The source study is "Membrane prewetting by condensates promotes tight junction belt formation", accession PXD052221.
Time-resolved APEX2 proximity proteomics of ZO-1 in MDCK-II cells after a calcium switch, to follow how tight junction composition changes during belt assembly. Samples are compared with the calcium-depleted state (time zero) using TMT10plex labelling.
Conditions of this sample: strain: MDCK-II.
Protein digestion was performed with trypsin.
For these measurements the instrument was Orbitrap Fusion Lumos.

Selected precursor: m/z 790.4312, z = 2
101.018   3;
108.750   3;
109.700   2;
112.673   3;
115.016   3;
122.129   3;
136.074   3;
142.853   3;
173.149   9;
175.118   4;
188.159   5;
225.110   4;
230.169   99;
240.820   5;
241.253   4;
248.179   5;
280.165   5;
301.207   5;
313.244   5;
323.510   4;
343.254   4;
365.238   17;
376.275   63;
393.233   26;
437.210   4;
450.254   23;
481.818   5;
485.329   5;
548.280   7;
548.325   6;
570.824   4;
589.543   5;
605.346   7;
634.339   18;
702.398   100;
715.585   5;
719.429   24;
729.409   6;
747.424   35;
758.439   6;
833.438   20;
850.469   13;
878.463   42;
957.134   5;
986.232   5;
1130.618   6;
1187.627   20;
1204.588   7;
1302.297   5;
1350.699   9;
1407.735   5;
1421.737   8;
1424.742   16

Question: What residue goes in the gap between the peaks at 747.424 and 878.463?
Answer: For a gap of 131.039, the match is methionine (M), with residue mass 131.040.

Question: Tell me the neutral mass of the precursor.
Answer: The neutral mass is 1578.848 Da, from (m/z − 1.00728) × 2.

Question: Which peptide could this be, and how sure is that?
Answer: (+229.16)-YGPSLMPGGDK(+229.16) (confidence 99%)

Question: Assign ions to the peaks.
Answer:
y1	376.275
y3	548.325
y4	605.346
y5	702.398
y6	833.438
y10	1187.627
b1	393.233
b2	450.254
b4	634.339
b5	747.424
b6	878.463
b10	1204.588
b5-H2O	729.409
a1	365.238
a5	719.429
a6	850.469
imm. Y	136.074
whole tag	230.169

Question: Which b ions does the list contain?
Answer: b1, b2, b4, b5, b6 and b10.

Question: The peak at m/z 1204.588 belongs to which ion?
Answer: The peak at m/z 1204.588 is the ion b10, which here means the first 10 residues (YGPSLMPGGD), charge 1+.

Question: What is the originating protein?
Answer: 6-phosphogluconate dehydrogenase, decarboxylating (PGD, A0A8C0NZ22), residues 137 to 147.